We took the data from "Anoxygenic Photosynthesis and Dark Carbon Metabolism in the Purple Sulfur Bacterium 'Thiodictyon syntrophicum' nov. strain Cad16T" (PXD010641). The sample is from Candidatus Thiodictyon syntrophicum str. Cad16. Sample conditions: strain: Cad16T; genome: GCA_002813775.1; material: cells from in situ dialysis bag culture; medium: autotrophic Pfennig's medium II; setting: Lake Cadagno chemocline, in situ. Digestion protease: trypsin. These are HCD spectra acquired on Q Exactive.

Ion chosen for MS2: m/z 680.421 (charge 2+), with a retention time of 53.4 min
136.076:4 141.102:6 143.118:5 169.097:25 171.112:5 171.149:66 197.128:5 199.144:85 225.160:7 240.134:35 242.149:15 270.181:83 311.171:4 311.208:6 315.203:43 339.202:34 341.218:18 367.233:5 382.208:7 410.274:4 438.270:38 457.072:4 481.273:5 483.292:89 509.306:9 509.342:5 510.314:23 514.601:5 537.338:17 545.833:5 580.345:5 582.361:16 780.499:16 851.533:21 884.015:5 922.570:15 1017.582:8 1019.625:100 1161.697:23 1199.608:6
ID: VVAAPAAVVVPAPAK
Probability: 0.99
Calculated monoisotopic mass: 1358.8286 Da; Explained intensity: 93%; Measured neutral mass: 1358.827 Da
Marked peaks: 141.102 -> internal-AP-28, 143.118 -> internal-VA-28, 169.097 -> internal-AP, 171.112 -> internal-VA, 171.149 -> a2, 197.128 -> internal-VP, 199.144 -> b2, 240.134 -> internal-AAP, 242.149 -> internal-VAA, 270.181 -> b3, 311.171 -> internal-AAPA, 315.203 -> y3, 339.202 -> internal-VAAP, 341.218 -> b4, 367.233 -> internal-VVPA, 410.274 -> a5, 438.270 -> b5, 483.292 -> y5, 509.306 -> b6, 510.314 -> y11^2, 537.338 -> internal-PAAVVV, 545.833 -> y12^2, 580.345 -> b7, 582.361 -> y6, 780.499 -> y8, 851.533 -> y9, 922.570 -> y10, 1019.625 -> y11, 1161.697 -> y13